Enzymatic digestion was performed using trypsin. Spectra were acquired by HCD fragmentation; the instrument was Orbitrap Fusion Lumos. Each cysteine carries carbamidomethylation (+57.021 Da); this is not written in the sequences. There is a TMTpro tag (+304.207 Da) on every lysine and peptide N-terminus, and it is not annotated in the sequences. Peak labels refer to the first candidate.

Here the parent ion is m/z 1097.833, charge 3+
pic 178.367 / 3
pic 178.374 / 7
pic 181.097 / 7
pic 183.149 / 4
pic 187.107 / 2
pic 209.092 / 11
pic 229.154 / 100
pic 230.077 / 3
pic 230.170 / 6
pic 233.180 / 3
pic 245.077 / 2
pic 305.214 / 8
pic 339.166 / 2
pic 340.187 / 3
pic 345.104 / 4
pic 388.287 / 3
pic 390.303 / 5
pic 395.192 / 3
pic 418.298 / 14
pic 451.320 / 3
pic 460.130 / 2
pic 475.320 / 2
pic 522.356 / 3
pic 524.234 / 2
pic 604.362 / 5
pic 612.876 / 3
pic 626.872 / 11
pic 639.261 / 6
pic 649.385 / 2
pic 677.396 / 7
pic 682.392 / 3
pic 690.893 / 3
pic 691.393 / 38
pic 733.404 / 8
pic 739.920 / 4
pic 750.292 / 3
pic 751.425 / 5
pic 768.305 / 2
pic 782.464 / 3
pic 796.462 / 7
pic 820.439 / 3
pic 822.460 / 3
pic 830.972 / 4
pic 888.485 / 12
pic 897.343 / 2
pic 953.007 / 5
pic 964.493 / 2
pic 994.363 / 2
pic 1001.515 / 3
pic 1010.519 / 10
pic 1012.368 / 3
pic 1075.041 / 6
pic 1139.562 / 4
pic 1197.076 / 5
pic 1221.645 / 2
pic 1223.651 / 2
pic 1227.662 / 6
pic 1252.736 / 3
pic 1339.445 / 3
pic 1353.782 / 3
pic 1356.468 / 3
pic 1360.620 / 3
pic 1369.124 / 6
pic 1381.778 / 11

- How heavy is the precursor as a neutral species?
  Neutral mass = 3 × (m/z − 1.00728) = 3290.477 Da.

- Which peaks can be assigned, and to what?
  229.15 [y2], 418.30 [b1], 475.32 [b2], 604.36 [b3], 733.40 [b4], 820.44 [b5], 1252.74 [b6], 626.87 [b6++], 1381.78 [b7], 691.39 [b7++], 739.92 [b8++], 796.46 [b9++], 340.19 [y3-H2O], 682.39 [b7-H2O++], 830.97 [b10-H3PO4++], 888.49 [b11-H3PO4++], 953.01 [b12-H3PO4++], 1010.52 [b13-H3PO4++], 1075.04 [b14-H3PO4++], 1139.56 [b15-H3PO4++], 1197.08 [b16-H3PO4++], 1369.12 [b19-H3PO4++], 390.30 [a1], 1353.78 [a7], 230.08 [int. DN], 245.08 [int. DE], 345.10 [int. DND], 460.13 [int. DNDD], 649.39 [int. ESK], 305.21 [tag ion]

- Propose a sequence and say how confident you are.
  LGEESKEPLS[+79.9663]DEDEEDNDDVEPI (prob. 99%)

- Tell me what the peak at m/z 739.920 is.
  Ion b8++ is the peak at m/z 739.920: the first 8 residues (LGEESKEP), charge 2+.

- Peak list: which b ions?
  b1, b2, b3, b4, b5, b6, b7, b8 and b9.